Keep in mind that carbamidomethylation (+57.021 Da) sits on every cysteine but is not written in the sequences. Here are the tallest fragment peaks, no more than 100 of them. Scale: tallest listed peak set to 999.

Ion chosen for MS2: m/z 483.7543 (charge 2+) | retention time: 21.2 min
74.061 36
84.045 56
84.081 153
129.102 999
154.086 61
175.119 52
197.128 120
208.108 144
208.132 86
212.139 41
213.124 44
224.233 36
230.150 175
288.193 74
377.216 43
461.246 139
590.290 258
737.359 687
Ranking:
#1 TKFEATNR - 0.80
Peak annotations: 74.061 = a1, 84.045 = Imm-E-18, 84.081 = Imm-K-17, 175.119 = y1, 212.139 = b2-18, 213.124 = b2-17, 230.150 = b2, 377.216 = b3, 461.246 = y4, 590.290 = y5, 737.359 = y6

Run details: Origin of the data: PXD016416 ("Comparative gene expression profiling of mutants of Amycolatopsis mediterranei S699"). This one is from Amycolatopsis mediterranei S699. Proteolysis: trypsin. MS/MS acquired on Q Exactive.